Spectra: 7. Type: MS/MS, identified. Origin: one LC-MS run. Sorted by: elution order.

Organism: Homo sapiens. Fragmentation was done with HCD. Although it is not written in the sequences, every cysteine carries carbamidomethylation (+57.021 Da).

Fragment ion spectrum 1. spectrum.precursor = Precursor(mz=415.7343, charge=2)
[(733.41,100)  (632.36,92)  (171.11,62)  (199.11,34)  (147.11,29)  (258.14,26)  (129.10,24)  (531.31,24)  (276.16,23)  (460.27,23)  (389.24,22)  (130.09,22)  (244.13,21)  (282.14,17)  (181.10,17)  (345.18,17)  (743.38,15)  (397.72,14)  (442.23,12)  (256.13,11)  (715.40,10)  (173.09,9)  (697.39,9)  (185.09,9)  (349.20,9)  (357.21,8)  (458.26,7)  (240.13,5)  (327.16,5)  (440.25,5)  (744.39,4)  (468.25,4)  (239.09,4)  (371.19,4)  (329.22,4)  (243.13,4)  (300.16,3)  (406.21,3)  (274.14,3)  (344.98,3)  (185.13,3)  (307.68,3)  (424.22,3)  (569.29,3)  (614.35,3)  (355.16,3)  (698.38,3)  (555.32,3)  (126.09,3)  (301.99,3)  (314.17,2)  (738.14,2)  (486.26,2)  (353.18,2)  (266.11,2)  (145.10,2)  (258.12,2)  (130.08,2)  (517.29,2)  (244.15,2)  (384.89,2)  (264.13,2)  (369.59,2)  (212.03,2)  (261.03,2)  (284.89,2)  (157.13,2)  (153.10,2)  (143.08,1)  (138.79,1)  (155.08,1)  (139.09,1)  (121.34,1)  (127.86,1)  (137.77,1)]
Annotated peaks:
  147.11 y1
  276.16 y2
  389.24 y3
  460.27 y4
  531.31 y5
  632.36 y6
  733.41 y7
  199.11 b2
  300.16 b3
  371.19 b4
  442.23 b5
  555.32 b6
  129.10 y1-H2O
  130.09 y1-NH3
  258.14 y2-H2O
  614.35 y6-H2O
  307.68 y6-H2O++
  715.40 y7-H2O
  181.10 b2-H2O
  282.14 b3-H2O
  424.22 b5-H2O
  171.11 a2
  143.08 internal-AA
  145.10 internal-TA-CO
  155.08 internal-TA-H2O
  157.13 internal-AL-CO
  173.09 internal-TA
  185.13 internal-AL
  243.13 internal-LE
  244.13 internal-TAA
  256.13 internal-TTA-H2O
  274.14 internal-TTA
  314.17 internal-ALE
  345.18 internal-TTAA
  357.21 internal-TAAL
Best hit: PTTAALEK
Conf.: 0.99
Share of listed intensity explained: 81%
Organism: Homo sapiens
Order not fixed by the main ion series: none

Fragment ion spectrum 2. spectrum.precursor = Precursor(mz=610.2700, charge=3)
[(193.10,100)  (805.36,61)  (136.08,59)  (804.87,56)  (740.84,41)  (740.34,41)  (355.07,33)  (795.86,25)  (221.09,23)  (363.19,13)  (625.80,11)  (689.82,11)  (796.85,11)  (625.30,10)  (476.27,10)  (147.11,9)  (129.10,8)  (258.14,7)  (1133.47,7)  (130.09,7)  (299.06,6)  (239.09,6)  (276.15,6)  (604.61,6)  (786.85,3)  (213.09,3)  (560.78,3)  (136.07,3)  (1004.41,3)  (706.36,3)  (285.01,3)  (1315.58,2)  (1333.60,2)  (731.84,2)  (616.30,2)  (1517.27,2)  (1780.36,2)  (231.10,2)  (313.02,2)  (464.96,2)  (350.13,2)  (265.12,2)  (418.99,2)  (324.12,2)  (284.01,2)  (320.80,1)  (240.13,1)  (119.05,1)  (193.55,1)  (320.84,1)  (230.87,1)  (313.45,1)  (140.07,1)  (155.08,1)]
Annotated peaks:
  147.11 y1
  276.15 y2
  363.19 y3
  476.27 y4
  706.36 y6
  560.78 y9++
  625.30 y10++
  689.82 y11++
  740.34 y12++
  804.87 y13++
  221.09 b2
  350.13 b3
  129.10 y1-H2O
  130.09 y1-NH3
  258.14 y2-H2O
  616.30 y10-H2O++
  795.86 y13-H2O++
  193.10 a2
  213.09 internal-ET-H2O
  231.10 internal-ET
  136.08 imm(Y)
  625.80 y10++ iso1
  740.84 y12++ iso1
  805.36 y13++ iso1
Best hit: GYETEEREETELSEK
Conf.: 0.90
Share of listed intensity explained: 82%
Organism: Homo sapiens
Order not fixed by the main ion series: G1-Y2, R7-E9, T10-E11

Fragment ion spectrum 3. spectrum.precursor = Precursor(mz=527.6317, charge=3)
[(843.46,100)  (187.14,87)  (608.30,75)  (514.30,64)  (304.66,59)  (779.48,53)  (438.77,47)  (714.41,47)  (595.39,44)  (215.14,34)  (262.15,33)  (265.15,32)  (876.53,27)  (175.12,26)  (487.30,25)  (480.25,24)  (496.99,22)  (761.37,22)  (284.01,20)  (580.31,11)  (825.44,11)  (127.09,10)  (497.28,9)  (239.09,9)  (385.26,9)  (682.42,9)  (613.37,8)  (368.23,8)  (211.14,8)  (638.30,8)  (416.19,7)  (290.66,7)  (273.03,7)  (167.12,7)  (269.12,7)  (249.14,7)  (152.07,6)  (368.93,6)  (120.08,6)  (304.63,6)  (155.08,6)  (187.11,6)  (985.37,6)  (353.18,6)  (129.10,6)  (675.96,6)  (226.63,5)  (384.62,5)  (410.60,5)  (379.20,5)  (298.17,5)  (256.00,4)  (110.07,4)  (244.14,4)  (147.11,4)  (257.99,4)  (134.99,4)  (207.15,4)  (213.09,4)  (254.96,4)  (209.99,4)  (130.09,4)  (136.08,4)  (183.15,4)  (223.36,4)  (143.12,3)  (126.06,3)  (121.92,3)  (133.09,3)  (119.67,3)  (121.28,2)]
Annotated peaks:
  175.12 y1
  385.26 y3
  595.39 y5
  682.42 y6
  779.48 y7
  876.53 y8
  438.77 y8++
  487.30 y9++
  480.25 b3
  608.30 b4
  304.66 b4++
  353.18 b5++
  368.23 y3-NH3
  580.31 a4
  379.20 internal-PPPS
  110.07 imm(H)
Best hit: RWHQPPPSPLPLR
Conf.: 0.99
Share of listed intensity explained: 38%
Organism: Homo sapiens
Order not fixed by the main ion series: R1-H3, P9-L10, P11-L12

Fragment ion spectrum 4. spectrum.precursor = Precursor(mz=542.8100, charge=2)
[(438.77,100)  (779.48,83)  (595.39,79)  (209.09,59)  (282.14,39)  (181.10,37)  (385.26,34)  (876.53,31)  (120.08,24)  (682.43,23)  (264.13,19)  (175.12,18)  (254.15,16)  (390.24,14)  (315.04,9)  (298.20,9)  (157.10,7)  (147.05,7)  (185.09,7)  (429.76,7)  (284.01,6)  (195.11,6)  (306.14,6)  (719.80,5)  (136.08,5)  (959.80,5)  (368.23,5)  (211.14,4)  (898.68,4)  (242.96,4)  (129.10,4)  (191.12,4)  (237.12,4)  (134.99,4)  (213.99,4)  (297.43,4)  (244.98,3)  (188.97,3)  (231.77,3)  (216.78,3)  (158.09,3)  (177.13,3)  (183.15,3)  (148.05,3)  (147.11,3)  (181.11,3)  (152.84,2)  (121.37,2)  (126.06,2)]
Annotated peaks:
  175.12 y1
  385.26 y3
  595.39 y5
  298.20 y5++
  682.43 y6
  779.48 y7
  390.24 y7++
  876.53 y8
  438.77 y8++
  209.09 b2
  306.14 b3
  158.09 y1-NH3
  368.23 y3-NH3
  429.76 y8-H2O++
  181.10 a2
  157.10 internal-PS-CO
  183.15 internal-PL-CO
  185.09 internal-PS
  195.11 internal-PP
  211.14 internal-PL
  264.13 internal-PPS-H2O
  282.14 internal-PPS
Best hit: [-17.0265]-QPPPSPLPLR
Conf.: 0.99
Share of listed intensity explained: 81%
Organism: Homo sapiens
Order not fixed by the main ion series: Q1-P2, P6-L7, P8-L9

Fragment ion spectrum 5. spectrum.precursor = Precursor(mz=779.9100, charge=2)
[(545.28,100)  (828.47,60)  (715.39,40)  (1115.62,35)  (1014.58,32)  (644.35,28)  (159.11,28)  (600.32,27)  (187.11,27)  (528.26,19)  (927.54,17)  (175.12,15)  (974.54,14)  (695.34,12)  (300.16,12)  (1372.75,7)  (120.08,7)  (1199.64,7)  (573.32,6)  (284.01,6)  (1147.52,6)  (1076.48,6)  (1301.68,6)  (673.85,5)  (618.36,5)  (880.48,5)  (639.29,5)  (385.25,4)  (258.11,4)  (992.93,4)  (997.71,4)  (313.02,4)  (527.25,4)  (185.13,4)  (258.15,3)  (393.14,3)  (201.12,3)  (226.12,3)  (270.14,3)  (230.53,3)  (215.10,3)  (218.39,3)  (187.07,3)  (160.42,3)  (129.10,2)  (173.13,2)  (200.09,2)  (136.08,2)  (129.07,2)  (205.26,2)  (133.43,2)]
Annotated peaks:
  175.12 y1
  545.28 y4
  644.35 y5
  715.39 y6
  828.47 y7
  927.54 y8
  1014.58 y9
  1115.62 y10
  1301.68 y12
  187.11 b2
  258.15 b3
  528.26 y4-NH3
  527.25 b6-H2O
  159.11 a2
  129.07 internal-AG
  185.13 internal-LA
  187.07 internal-GE
  258.11 internal-AGE
Best hit: SVAGETSVLAVPSWR
Conf.: 0.90
Share of listed intensity explained: 70%
Organism: Homo sapiens
Order not fixed by the main ion series: S1-V2, G4-E5, P12-W14

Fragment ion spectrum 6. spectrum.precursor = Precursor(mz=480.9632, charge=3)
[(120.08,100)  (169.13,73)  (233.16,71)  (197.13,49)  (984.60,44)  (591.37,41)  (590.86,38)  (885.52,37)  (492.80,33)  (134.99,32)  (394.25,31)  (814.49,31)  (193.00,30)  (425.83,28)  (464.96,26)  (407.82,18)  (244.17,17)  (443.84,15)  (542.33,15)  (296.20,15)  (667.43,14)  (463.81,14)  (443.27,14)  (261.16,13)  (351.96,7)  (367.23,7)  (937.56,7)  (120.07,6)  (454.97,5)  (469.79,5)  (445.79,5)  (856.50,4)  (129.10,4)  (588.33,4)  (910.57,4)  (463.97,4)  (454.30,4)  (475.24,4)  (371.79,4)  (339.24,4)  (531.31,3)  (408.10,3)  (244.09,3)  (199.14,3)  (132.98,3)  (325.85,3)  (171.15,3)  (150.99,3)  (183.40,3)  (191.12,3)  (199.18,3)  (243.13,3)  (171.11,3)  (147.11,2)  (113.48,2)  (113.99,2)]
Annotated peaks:
  147.11 y1
  244.17 y2
  454.30 y4
  667.43 y6
  814.49 y7
  885.52 y8
  443.27 y8++
  984.60 y9
  492.80 y9++
  542.33 y10++
  590.86 y11++
  394.25 y11+++
  261.16 b2
  129.10 y1-H2O
  339.24 y3-H2O
  233.16 a2
  169.13 internal-PV-CO
  171.11 internal-VA
  171.15 internal-VV-CO
  197.13 internal-PV
  199.14 internal-VV
  296.20 internal-PVV
  367.23 internal-PVVA
  120.08 imm(F)
  591.37 y11++ iso1
Best hit: FLPVVAFGRPLPK
Conf.: 0.99
Share of listed intensity explained: 72%
Organism: Homo sapiens
Order not fixed by the main ion series: F1-L2, G8-R9, P10-L11

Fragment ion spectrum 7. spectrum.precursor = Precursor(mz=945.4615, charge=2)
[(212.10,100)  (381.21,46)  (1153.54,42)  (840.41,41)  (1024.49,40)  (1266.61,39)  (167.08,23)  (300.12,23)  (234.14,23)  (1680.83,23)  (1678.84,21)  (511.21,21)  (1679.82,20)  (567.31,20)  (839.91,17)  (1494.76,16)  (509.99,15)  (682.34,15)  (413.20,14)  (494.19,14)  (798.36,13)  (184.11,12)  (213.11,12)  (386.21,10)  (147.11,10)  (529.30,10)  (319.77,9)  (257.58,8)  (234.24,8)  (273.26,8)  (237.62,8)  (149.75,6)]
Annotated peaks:
  147.11 y1
  234.14 y2
  381.21 y3
  567.31 y5
  682.34 y6
  1024.49 y9
  1153.54 y10
  839.91 y15++
  212.10 b2
  511.21 b5
  494.19 b5-NH3
  184.11 a2
  300.12 internal-PSD
  413.20 internal-PSDL
Best hit: PNPSDLLENLDDSVFSK
Conf.: 0.99
Share of listed intensity explained: 58%
Organism: Homo sapiens
Order not fixed by the main ion series: P1-N2, P3-D5, N9-D11, S13-V14